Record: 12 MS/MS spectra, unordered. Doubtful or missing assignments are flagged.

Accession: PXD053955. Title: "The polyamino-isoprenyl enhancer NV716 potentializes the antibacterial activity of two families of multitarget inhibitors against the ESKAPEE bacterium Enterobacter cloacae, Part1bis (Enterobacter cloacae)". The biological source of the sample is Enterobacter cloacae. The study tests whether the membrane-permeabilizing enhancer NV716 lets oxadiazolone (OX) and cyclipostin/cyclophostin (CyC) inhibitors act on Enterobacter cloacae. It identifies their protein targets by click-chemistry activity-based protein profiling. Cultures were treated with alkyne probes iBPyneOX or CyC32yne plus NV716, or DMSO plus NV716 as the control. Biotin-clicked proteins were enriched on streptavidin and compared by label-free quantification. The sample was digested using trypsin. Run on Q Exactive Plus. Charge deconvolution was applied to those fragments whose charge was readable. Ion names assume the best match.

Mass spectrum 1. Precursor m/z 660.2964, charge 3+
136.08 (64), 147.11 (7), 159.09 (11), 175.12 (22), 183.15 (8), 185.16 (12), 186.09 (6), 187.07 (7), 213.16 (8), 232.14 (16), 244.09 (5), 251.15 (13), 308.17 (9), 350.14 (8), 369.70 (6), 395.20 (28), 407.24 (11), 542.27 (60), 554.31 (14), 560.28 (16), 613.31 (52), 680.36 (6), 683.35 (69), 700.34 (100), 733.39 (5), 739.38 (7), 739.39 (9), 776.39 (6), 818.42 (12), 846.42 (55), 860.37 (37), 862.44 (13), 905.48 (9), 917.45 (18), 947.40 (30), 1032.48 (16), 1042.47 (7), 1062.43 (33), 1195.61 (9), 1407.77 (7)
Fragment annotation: y1 (175.12), y2 (232.14), y3 (395.20), y4 (542.27), y5 (613.31), y6 (700.34), y7 (860.37), y8 (947.40), y9 (1062.43), b2 (251.15), b3 (308.17), b4 (407.24), b5 (554.31), b6 (683.35), b7 (846.42), b8 (917.45), b9 (1032.48), a7 (818.42), int(AD) (187.07), int(YAD) (350.14), immonium Y (136.08)
Possible identities:
#1 IHGVFEYADSC(cam)SAFYGR | very high
Error: -0.3 ppm | Bonds covered: 15 of 16 | Source protein: ornithine decarboxylase (speF, A0A7H8UJ80) | Organism: Enterobacter cloacae

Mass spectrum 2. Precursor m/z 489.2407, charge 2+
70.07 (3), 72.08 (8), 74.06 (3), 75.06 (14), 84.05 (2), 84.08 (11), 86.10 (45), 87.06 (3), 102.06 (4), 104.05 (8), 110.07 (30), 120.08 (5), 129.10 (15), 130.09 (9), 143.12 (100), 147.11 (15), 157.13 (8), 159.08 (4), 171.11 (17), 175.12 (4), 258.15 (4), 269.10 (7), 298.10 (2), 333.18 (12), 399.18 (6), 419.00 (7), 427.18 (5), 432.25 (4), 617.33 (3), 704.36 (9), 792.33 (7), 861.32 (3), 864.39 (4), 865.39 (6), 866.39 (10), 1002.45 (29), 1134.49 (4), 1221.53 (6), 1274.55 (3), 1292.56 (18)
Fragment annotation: y1 (147.11), y1-18 (129.10), y1-17 (130.09), immonium K-17 (84.08), immonium L/I (86.10), immonium N (87.06), immonium M (104.05)
Possible identities:
#1 M(ox)DNLNLNK | low

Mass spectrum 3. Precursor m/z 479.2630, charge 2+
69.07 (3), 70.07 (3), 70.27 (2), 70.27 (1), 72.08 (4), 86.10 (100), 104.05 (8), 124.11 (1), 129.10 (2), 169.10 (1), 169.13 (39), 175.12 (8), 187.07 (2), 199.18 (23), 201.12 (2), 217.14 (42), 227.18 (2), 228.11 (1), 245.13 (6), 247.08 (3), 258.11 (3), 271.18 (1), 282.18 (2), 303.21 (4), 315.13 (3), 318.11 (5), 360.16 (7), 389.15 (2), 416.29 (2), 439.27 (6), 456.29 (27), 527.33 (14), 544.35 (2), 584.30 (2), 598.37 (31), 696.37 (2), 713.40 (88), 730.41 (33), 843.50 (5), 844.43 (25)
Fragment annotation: y1 (175.12), y4 (456.29), y5 (527.33), y6 (598.37), y7 (713.40), y8 (844.43), b2 (245.13), b3 (360.16), y2-17 (271.18), y4-17 (439.27), y7-17 (696.37), a2 (217.14), int(AP) (169.10), int(DA) (187.07), int(MD) (247.08), int(DAA) (258.11), int(PAL) (282.18), int(MDA) (318.11), int(MDAA) (389.15), immonium P (70.07), immonium L/I (86.10), immonium M (104.05)
Possible identities:
#1 IMDAAPALR | very high
Error: +0.1 ppm | Bonds covered: 6 of 8 | Source protein: Hydroxyacid dehydrogenase (HWQ14_06310, A0A7H8UBS4) | Organism: Enterobacter cloacae

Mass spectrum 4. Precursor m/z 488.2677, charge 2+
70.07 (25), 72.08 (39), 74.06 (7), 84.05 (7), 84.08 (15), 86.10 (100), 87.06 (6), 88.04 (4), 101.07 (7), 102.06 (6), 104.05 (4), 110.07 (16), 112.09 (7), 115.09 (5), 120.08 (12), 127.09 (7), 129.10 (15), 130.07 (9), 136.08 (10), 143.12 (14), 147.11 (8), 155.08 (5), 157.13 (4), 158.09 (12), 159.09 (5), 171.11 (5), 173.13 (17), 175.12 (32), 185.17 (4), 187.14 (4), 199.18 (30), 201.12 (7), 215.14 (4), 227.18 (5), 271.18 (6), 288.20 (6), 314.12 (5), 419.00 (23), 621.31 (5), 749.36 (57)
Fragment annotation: y1 (175.12), y5 (621.31), y7 (749.36), b2 (227.18), y1-17 (158.09), a2 (199.18), int(IG-28) (143.12), int(IG) (171.11), immonium V (72.08), immonium E-18 (84.05), immonium L/I (86.10), immonium E (102.06), immonium M (104.05), immonium R-17 (112.09)
Possible identities:
#1 LIGAMSEVR | high
Error: -1.1 ppm | Bonds covered: 3 of 8

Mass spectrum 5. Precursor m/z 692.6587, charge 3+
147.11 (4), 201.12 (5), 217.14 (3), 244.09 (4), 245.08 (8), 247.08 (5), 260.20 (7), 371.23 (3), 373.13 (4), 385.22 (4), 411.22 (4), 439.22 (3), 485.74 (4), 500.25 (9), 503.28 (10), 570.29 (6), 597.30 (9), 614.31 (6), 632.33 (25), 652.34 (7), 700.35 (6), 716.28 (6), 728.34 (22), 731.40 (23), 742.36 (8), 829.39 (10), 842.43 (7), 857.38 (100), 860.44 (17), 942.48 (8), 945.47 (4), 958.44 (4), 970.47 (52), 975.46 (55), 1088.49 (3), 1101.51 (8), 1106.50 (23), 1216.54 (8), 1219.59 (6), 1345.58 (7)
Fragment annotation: y1 (147.11), y2 (260.20), y4 (503.28), y5 (632.33), y6 (731.40), y7 (860.44), y8 (975.46), y9 (1106.50), y10 (1219.59), b3 (385.22), b4 (500.25), b5 (597.30), b6 (728.34), b7 (857.38), b8 (970.47), b8^2+ (485.74), b9 (1101.51), b10 (1216.54), b11 (1345.58), y3-18 (371.23), y5-18 (614.31), y7-18 (842.43), y8-17 (958.44), y9-18 (1088.49), a2 (201.12), a6 (700.35), a7 (829.39), a8 (942.48), int(EN) (244.09), int(DE) (245.08), int(MD) (247.08), int(ENE) (373.13)
Possible identities:
#1 DIRDPMELMDEVENELK | very high
Error: -0.4 ppm | Bonds covered: 13 of 16

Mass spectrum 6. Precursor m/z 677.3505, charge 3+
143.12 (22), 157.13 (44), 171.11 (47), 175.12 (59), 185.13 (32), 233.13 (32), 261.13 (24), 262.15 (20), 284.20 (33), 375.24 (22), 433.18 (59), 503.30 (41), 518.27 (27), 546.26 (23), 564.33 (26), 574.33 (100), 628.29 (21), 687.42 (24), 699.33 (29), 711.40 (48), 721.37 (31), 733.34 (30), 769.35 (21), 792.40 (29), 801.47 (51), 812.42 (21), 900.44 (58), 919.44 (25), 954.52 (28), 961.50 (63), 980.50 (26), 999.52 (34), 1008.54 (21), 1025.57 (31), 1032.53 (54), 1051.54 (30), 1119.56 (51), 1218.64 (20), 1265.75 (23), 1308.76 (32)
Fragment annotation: y1 (175.12), y2 (262.15), y3 (375.24), y4 (503.30), y5 (574.33), y6 (687.42), y7 (801.47), y8 (961.50), y9 (1032.53), y10 (1119.56), y11 (1218.64), b2 (185.13), b6 (628.29), b7 (699.33), b8 (812.42), b10-18 (980.50), b11-18 (1051.54), a2 (157.13), int(AIV) (284.20)
Possible identities:
#1 ALEENAAIVSAC(cam)NLAQISR | very high
Error: +1.7 ppm | Bonds covered: 14 of 18

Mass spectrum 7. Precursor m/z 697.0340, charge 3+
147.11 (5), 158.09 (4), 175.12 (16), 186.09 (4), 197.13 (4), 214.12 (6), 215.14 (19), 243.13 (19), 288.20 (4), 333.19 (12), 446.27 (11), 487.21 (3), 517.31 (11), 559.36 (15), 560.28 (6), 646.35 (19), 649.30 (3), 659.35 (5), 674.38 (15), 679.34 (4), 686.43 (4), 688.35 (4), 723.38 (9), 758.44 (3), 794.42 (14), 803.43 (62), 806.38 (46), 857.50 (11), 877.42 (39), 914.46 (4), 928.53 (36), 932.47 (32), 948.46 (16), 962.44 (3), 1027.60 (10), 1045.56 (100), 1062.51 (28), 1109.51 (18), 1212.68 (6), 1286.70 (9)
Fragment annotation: y1 (175.12), y2 (288.20), y4 (517.31), y5 (646.35), y6 (806.38), y7 (877.42), y8 (948.46), y9 (1062.51), y18^2+ (932.47), b6 (686.43), b9 (857.50), b10 (928.53), b11 (1027.60), b13 (1212.68), y1-17 (158.09), int(NA) (186.09), int(PV) (197.13), int(VN) (214.12)
Possible identities:
#1 KPVVYVGGGAVNAAC(cam)ETQLR | very high
Error: +0.7 ppm | Bonds covered: 12 of 19

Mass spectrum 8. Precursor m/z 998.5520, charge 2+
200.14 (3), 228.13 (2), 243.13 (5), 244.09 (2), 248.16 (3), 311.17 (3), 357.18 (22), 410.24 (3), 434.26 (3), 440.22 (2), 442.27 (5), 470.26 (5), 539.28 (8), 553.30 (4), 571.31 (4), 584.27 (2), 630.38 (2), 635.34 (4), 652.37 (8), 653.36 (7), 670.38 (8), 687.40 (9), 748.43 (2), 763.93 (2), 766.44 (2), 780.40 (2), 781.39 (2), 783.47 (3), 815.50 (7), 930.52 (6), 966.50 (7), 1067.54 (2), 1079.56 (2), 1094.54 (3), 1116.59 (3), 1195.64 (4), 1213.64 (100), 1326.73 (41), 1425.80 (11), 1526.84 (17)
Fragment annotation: y2 (248.16), y4 (434.26), y6 (630.38), y7 (687.40), y8 (815.50), y9 (930.52), y11 (1116.59), y12 (1213.64), y13 (1326.73), y14 (1425.80), y15 (1526.84), y15^2+ (763.93), b2 (243.13), b3 (357.18), b4 (470.26), b5 (571.31), b6 (670.38), b7 (783.47), y12-18 (1195.64), b5-18 (553.30), b6-18 (652.37), b6-17 (653.36), b7-17 (766.44), a4 (442.27), int(NI-28) (200.14), int(NI) (228.13), int(EN) (244.09)
Possible identities:
#1 LENITVLPADDKGPVSVTK | very high
Error: +0.3 ppm | Bonds covered: 13 of 18 | Source protein: Valine--tRNA ligase (valS, A0A7H8UDD4) | Organism: Enterobacter cloacae

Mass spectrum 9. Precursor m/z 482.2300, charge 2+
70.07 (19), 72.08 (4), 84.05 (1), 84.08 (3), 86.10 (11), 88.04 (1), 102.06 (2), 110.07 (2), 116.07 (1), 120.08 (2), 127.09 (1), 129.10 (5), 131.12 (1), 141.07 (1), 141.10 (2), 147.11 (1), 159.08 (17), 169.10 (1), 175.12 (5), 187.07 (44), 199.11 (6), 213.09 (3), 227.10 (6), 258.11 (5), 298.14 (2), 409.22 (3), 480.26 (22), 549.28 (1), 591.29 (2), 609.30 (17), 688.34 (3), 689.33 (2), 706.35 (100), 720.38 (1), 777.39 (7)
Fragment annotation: y1 (175.12), y3 (409.22), y4 (480.26), y5 (609.30), y6 (706.35), y7 (777.39), b2 (187.07), b3 (258.11), y5-18 (591.29), y6-18 (688.34), y6-17 (689.33), a1 (88.04), a2 (159.08), int(AP-28) (141.10), int(AP) (169.10), int(PE-28) (199.11), int(PE) (227.10), int(APE) (298.14), immonium P (70.07), immonium E-18 (84.05), immonium E (102.06), immonium F (120.08)
Possible identities:
#1 DAAPEASFR | very high
Error: -0.3 ppm | Bonds covered: 6 of 8

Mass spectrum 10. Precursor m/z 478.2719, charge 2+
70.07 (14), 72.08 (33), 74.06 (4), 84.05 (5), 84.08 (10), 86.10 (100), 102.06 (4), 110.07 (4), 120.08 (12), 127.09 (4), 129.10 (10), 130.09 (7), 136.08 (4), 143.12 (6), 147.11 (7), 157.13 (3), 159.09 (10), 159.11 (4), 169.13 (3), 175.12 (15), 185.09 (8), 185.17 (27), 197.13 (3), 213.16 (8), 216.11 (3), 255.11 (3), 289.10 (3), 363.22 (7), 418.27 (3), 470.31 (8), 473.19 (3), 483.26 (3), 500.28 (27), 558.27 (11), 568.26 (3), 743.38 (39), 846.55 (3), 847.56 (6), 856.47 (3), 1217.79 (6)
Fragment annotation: y1 (175.12), y4 (500.28), y6 (743.38), y7 (856.47), b2 (213.16), y4-17 (483.26), a2 (185.17), immonium P (70.07), immonium V (72.08), immonium L/I (86.10), immonium W (159.09)
Possible identities:
#1 VLGWPLDR | very high
Error: +0.6 ppm | Bonds covered: 4 of 7 | Source protein: Ribulokinase (araB, A0A330GAP9) | Organism: Enterobacter cloacae

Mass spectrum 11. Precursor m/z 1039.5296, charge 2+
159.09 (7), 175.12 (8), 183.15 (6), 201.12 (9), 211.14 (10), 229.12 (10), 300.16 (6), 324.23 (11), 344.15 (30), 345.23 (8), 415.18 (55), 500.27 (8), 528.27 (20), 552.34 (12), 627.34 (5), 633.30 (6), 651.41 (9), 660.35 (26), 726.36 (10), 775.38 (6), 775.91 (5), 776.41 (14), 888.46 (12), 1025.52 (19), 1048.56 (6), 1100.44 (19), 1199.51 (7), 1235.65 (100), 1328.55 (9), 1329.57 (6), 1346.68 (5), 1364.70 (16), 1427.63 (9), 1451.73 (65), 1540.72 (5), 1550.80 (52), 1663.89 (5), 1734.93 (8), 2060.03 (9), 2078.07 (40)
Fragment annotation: y1 (175.12), y3 (345.23), y5 (660.35), y6 (775.38), y7 (888.46), y8 (1025.52), y10 (1235.65), y11 (1364.70), y12 (1451.73), y12^2+ (726.36), y13 (1550.80), y13^2+ (775.91), y14 (1663.89), y15 (1734.93), b2 (229.12), b3 (344.15), b4 (415.18), b5 (528.27), b6 (627.34), y11-18 (1346.68), a2 (201.12), a5 (500.27), precursor (2078.07), int(PL-28) (183.15), int(PL) (211.14), int(LDA) (300.16), immonium W (159.09)
Possible identities:
#1 DLDAIVSEPLHLDWEGLR | very high
Error: -1.6 ppm | Bonds covered: 13 of 17

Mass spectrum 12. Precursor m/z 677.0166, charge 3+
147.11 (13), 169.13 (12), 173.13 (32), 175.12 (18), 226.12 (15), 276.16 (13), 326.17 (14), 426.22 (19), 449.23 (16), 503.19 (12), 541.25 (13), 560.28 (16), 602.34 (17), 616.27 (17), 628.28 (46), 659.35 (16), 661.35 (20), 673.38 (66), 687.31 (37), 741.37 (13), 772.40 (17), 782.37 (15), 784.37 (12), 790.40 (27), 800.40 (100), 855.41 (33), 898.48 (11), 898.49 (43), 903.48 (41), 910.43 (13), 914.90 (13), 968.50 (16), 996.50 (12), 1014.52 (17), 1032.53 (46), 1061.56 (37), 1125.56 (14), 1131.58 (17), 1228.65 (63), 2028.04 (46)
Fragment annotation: y4 (426.22), y8 (855.41), y9 (968.50), b6 (602.34), b7 (673.38), b9 (898.49), b10 (1061.56)
Possible identities:
#1 RFAGAVAPQYLDISNGGRH | high
Error: -0.5 ppm | Bonds covered: 6 of 18 | Source protein: Nitrate reductase molybdenum cofactor assembly chaperone NarJ (narJ, A0A6S5K8V0) | Organism: Enterobacter cloacae
Another precursor seems to contribute: YSDHIALPVEIEKQEEK, 3+, precursor 676.68. Ions: y1 (147.11), y2 (276.16), b4 (503.19), y5 (661.35), b6 (687.31), y6 (790.40), b7 (800.40), y7 (903.48), y8 (1032.53), b10 (1125.56), y10 (1228.65)